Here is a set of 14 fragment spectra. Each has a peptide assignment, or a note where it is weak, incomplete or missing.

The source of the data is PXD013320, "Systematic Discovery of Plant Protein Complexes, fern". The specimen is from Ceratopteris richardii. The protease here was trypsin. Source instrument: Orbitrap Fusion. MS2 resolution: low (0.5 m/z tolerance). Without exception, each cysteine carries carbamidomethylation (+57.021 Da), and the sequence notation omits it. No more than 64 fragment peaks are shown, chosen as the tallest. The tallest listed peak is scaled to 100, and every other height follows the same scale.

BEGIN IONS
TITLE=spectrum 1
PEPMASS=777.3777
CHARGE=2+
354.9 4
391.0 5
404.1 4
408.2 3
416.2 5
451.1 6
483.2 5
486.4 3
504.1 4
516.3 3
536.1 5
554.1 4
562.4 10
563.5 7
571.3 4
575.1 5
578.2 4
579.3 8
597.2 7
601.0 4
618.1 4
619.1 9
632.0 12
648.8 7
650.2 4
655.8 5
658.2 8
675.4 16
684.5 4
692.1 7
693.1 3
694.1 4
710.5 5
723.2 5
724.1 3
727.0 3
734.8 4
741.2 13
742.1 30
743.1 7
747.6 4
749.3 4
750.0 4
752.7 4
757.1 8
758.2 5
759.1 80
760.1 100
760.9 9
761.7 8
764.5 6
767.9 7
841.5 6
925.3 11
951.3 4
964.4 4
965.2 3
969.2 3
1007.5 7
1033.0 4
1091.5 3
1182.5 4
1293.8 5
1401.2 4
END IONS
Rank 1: no peptide assigned

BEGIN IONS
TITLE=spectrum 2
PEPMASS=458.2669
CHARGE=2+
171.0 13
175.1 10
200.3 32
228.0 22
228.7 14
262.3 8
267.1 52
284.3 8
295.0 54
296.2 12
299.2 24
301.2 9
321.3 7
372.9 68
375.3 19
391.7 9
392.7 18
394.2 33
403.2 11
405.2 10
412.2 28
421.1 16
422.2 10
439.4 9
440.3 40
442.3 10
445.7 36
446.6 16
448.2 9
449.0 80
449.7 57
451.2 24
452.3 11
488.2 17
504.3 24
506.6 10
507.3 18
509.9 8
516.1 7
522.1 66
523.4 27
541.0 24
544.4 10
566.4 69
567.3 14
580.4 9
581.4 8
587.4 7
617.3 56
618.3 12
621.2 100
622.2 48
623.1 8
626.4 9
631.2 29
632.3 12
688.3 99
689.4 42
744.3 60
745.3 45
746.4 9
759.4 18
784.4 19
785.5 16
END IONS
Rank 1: VAKELEAR
Est. probability: 0.60
Peak annotations: p-H2O++ at 449.0; y5 at 617.3; b3 at 299.2; y2-H2O at 228.0; y3 at 375.3; y4 at 488.2; b2 at 171.0; y5 iso1 at 618.3; y1 at 175.1; b5-H2O++ at 262.3

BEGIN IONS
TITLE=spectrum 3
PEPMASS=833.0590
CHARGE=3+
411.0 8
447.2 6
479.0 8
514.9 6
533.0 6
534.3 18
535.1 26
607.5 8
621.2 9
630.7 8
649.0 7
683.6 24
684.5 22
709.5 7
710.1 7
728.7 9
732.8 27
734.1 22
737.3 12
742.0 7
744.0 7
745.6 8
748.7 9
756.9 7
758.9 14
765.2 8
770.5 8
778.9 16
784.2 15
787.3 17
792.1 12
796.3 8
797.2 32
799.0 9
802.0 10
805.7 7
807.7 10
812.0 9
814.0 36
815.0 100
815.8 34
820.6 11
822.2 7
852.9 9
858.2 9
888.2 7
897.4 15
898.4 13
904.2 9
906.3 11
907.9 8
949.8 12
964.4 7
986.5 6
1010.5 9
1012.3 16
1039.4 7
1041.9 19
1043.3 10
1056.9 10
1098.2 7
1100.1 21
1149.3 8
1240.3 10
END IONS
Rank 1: not identified

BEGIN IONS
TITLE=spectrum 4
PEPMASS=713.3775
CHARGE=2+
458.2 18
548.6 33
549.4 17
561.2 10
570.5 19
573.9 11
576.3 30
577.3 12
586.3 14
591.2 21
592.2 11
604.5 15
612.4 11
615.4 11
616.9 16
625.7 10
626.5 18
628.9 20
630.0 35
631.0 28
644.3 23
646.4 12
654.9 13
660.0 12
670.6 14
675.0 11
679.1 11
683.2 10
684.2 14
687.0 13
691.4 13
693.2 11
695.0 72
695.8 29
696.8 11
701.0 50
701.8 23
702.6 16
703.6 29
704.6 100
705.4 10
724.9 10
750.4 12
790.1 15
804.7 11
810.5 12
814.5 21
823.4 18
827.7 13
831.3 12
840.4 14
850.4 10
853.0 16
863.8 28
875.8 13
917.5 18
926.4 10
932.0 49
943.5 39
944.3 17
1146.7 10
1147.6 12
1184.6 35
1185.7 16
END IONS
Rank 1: VGVNIELDGAPWR
Est. probability: 0.75
Peak annotations: p-H2O++ at 704.6; y6 at 701.0; y8 at 943.5; y7 at 814.5; b8-NH3 at 823.4; y3 at 458.2; y8 iso1 at 944.3; y5 at 586.3; b8 at 840.4; b6 at 612.4

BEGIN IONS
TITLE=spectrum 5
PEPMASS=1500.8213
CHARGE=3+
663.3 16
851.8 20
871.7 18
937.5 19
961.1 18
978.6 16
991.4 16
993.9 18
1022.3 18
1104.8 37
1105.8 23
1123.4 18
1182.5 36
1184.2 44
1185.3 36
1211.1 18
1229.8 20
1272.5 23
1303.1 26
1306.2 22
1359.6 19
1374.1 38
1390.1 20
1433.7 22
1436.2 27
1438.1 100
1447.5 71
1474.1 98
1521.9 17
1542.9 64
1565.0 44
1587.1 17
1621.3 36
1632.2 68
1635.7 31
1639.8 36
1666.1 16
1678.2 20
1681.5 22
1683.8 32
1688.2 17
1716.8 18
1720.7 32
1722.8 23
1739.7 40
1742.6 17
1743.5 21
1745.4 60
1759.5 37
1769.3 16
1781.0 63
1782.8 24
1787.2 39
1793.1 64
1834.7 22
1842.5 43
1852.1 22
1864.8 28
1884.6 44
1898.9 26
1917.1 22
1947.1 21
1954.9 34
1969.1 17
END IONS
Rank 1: unknown

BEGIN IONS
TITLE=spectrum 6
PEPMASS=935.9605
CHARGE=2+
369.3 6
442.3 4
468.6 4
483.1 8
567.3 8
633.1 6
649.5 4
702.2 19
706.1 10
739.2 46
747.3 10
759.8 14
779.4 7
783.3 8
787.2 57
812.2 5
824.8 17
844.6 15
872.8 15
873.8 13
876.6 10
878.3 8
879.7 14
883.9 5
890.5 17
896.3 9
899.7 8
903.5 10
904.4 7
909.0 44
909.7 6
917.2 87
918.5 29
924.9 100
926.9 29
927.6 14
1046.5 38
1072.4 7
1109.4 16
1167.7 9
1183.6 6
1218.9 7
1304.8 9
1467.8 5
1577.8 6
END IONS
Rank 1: no confident match

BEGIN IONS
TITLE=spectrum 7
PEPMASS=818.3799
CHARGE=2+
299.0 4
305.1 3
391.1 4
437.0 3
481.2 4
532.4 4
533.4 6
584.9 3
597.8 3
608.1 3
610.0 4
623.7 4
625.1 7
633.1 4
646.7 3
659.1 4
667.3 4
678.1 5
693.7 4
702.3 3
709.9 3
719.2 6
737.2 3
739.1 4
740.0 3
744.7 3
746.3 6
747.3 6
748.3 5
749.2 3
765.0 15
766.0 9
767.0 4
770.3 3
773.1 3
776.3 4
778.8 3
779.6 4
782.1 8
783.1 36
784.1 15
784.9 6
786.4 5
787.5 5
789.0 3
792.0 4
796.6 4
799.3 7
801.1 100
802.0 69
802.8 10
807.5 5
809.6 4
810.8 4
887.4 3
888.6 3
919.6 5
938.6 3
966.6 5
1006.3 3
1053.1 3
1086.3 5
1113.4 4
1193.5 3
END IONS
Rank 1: unassigned

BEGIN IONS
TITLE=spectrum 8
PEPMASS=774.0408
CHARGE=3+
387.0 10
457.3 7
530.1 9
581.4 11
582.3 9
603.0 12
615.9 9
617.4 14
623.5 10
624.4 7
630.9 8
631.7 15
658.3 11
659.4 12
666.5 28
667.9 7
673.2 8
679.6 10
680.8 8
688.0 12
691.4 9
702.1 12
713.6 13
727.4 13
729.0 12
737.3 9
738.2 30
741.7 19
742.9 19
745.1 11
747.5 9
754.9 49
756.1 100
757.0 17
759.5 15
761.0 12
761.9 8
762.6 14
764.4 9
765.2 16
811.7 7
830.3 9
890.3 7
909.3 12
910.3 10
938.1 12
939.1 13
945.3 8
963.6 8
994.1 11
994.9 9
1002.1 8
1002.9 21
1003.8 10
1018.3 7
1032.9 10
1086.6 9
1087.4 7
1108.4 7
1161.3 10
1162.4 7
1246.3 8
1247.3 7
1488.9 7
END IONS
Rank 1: none found

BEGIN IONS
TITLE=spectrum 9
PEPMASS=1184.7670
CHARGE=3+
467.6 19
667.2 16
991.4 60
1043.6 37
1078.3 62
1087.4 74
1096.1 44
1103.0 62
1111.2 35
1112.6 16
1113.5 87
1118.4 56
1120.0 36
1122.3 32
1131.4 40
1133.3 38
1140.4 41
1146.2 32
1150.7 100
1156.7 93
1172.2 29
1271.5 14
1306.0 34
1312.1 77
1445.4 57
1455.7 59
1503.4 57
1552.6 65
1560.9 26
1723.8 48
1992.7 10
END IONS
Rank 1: unassigned

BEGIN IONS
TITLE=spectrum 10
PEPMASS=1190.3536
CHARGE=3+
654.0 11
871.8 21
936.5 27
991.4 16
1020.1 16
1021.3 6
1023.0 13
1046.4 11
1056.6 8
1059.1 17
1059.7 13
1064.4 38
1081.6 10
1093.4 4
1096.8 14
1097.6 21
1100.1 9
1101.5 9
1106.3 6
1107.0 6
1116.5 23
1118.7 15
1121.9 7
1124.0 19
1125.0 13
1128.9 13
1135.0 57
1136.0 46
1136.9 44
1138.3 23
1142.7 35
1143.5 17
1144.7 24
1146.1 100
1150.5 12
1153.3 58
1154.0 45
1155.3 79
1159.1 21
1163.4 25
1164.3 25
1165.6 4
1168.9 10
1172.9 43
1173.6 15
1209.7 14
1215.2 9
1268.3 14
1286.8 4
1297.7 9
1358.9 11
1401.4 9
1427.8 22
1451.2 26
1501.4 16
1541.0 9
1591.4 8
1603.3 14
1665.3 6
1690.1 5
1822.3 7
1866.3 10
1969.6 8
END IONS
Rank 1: no confident match

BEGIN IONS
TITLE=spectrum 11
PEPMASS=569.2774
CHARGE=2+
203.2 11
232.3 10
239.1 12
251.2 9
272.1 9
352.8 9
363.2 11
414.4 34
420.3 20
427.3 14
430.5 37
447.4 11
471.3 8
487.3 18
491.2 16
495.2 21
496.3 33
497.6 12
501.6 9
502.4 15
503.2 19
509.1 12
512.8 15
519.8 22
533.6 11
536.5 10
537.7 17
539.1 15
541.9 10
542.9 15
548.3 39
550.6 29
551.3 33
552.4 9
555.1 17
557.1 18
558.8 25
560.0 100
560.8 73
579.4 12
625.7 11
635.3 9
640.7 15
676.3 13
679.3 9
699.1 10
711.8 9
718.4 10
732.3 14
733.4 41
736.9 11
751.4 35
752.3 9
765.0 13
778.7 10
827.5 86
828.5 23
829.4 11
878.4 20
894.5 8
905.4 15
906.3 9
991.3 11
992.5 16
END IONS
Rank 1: unassigned

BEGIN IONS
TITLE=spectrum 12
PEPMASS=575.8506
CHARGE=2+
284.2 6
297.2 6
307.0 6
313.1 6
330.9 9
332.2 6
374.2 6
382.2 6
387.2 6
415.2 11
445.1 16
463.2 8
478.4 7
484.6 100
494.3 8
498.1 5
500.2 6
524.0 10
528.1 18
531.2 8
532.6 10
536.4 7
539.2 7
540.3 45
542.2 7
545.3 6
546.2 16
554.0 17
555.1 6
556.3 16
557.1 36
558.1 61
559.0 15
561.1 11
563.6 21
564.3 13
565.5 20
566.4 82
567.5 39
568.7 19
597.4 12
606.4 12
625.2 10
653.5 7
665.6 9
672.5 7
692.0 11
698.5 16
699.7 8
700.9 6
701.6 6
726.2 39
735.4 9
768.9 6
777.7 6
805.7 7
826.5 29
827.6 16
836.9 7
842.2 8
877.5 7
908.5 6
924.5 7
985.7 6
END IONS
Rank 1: no reliable match

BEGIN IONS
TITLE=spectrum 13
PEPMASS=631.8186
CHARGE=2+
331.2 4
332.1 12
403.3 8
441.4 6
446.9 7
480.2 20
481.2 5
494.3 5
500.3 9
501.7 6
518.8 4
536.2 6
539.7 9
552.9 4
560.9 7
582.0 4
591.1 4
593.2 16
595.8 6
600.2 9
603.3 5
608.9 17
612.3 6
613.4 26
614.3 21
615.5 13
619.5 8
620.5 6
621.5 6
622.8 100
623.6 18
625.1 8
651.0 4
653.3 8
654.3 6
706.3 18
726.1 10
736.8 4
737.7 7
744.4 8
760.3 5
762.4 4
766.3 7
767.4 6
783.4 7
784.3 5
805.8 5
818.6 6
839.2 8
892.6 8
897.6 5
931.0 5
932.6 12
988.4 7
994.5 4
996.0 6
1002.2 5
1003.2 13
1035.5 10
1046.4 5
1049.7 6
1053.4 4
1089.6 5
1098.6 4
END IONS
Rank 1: unknown

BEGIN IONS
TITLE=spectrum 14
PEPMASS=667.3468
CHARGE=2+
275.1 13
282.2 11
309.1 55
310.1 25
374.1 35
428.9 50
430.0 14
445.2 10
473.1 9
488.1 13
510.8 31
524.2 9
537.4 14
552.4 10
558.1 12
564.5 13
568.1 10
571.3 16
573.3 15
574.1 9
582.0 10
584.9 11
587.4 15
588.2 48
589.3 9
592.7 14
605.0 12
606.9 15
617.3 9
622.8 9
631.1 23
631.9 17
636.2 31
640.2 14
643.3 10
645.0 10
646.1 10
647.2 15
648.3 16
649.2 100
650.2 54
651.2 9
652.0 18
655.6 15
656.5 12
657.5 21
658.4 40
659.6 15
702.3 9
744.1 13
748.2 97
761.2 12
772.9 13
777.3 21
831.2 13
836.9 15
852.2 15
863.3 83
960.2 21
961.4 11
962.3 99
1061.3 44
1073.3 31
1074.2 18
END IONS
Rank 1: FLLEEEPTVEK
Est. probability: 0.40
Peak annotations: p-H2O++ at 658.4; b3 at 374.1; y9 at 1073.3; y8 at 960.2; y9 iso1 at 1074.2; y5 at 573.3; y9++ at 537.4; y7 at 831.2; b6 at 761.2; y8 iso1 at 961.4; y6 at 702.3